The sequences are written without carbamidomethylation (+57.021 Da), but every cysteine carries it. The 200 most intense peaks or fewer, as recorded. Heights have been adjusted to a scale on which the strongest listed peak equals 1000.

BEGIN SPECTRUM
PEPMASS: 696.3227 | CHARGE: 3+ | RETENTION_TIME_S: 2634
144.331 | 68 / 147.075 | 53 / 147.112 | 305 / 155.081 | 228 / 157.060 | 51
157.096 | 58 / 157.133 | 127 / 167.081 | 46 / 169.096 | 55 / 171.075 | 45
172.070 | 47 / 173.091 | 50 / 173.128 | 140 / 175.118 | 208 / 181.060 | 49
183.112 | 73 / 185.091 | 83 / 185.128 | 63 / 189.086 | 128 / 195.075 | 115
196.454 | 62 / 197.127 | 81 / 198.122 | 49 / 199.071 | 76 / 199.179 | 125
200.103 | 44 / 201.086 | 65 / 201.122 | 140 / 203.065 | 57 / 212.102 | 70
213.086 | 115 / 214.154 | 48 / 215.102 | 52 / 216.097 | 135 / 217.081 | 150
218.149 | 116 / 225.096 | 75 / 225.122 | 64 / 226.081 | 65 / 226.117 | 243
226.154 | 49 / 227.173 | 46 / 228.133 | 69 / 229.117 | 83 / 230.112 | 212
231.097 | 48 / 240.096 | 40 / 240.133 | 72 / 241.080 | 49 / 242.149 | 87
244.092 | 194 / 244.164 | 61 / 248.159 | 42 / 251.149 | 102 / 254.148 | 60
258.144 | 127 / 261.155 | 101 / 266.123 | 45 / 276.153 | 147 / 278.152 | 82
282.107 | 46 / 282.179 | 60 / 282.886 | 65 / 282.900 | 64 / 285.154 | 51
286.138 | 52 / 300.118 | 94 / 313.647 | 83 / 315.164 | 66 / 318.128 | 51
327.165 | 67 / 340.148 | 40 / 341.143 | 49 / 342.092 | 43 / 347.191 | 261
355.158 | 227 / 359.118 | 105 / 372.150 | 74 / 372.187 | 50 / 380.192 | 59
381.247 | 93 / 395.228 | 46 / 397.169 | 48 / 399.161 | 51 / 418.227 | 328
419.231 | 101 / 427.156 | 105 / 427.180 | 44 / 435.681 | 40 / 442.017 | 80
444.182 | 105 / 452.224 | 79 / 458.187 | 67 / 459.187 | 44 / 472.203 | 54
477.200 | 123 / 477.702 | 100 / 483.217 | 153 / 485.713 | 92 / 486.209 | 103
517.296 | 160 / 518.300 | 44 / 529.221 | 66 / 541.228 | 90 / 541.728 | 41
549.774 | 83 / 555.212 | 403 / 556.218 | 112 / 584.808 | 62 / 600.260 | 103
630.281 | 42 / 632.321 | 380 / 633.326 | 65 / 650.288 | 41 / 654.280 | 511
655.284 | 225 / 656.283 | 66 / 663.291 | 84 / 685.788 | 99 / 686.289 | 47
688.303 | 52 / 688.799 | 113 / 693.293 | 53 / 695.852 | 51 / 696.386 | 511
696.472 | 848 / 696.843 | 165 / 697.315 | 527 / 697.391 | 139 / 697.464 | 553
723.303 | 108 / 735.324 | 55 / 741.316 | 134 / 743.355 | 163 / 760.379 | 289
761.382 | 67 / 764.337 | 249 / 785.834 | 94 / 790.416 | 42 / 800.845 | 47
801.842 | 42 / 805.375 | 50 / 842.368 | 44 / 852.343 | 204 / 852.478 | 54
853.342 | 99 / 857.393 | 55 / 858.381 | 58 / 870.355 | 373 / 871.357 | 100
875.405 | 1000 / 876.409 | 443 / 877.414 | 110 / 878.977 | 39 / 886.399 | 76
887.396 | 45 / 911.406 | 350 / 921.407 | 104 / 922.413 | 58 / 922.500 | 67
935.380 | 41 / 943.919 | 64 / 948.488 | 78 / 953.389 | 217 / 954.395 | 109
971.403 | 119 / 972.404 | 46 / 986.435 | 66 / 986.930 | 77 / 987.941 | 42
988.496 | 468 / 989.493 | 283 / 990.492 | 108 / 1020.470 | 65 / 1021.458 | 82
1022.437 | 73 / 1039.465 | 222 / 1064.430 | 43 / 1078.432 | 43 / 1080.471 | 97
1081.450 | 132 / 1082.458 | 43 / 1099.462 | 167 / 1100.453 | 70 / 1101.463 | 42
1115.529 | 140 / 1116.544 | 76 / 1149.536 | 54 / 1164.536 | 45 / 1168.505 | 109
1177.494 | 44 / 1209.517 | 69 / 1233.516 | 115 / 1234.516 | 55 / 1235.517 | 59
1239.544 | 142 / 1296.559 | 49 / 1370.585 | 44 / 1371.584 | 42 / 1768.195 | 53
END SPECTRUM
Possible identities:
* SDSHQVSETQIDQDVAAEK (99%)
Mods: none; Formula: C84H135N25O37; Monoisotopic mass: 2085.9451 Da; Matched intensity: 49%; Backbone bonds with an ion: 16 of 18; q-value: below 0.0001; Source protein: peptidylprolyl isomerase (FKBP15, A0A671YV90); Residues: 1110-1128; Stretches of unproven order: S1-D2, S3-H4
Peak labels: 147.112 y1, 276.153 y2, 347.191 y3, 418.227 y4, 517.296 y5, 632.321 y6, 760.379 y7, 875.405 y8, 988.496 y9, 203.065 b2, 427.156 b4, 555.212 b5, 654.280 b6, 741.316 b7, 870.355 b8, 435.681 b8(2+), 971.403 b9, 486.209 b9(2+), 1099.462 b10, 785.834 b14(2+), 258.144 y2-18, 743.355 y7-17, 857.393 y8-18, 858.381 y8-17, 549.774 y10-18(2+), 723.303 b7-18, 852.343 b8-18, 953.389 b9-18, 477.200 b9-18(2+), 1081.450 b10-18, 541.228 b10-18(2+), 399.161 a4, 173.091 AE-28 internal, 189.086 SE-28 internal, 199.071 SE-18 internal, 201.086 AE internal, 201.122 ID-28 internal, 212.102 TQ-18 internal, 213.086 ET-18 internal, 214.154 QI-28 internal, 215.102 DV internal, 216.097 DQ-28 internal, 217.081 SE internal, 225.096 SH internal, 228.133 QV internal, 229.117 ID internal, 230.112 TQ internal, 231.097 ET internal, 242.149 QI internal, 244.092 DQ internal, 266.123 HQ internal, 286.138 DVA internal, 300.118 SET-18 internal, 315.164 QVS internal, 318.128 SET internal, 359.118 DQD internal, 452.224 SHQV internal, 458.187 DQDV internal, 472.203 IDQD internal, 419.231 y4 M+1, 477.702 b9-18(2+) M+1, 518.300 y5 M+1, 541.728 b10-18(2+) M+1, 556.218 b5 M+1, 633.326 y6 M+1, 655.284 b6 M+1, 656.283 b6 M+2, 761.382 y7 M+1, 853.342 b8-18 M+1, 871.357 b8 M+1, 876.409 y8 M+1, 877.414 y8 M+2, 954.395 b9-18 M+1, 972.404 b9 M+1, 989.493 y9 M+1, 990.492 y9 M+2, 1082.458 b10-18 M+1

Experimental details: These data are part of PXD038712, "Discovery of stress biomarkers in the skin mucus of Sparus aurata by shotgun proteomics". The sample derives from Sparus aurata. Sample conditions: material: skin mucus; treatment: hypoxia. The enzyme used for digestion was trypsin. Spectra were acquired on Q Exactive.